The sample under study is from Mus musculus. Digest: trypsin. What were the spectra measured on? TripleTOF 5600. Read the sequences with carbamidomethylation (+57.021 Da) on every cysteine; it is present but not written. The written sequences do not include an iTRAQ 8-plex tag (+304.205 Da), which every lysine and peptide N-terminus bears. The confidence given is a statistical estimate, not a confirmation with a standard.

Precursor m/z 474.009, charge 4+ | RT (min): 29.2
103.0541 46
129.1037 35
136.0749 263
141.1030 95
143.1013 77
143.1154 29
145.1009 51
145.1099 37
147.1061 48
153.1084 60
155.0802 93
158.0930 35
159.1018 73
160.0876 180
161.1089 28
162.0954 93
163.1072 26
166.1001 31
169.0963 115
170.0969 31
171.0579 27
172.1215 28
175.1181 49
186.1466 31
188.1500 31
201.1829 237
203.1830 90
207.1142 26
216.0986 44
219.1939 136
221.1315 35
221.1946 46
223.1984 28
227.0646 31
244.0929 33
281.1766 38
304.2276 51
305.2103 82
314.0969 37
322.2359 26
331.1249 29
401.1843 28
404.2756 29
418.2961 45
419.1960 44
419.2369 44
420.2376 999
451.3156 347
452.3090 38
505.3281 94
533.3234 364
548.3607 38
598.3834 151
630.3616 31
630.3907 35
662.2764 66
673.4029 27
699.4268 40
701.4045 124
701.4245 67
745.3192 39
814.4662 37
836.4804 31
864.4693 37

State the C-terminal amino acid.
K (lysine).

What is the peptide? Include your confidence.
DIPAYSQDTFK (0.99)

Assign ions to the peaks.
136.07 [Y immonium], 141.10 [PA-CO internal], 169.10 [PA internal], 216.10 [SQ internal], 244.09 [QD internal], 305.21 [tag ion], 331.12 [SQD internal], 420.24 [b(1)], 451.32 [y(1)], 505.33 [a(2)], 533.32 [b(2)], 598.38 [y(2)], 630.36 [b(3)], 662.28 [PAYSQD internal], 699.43 [y(3)], 701.40 [b(4)], 814.47 [y(4)], 836.48 [a(5)], 864.47 [b(5)]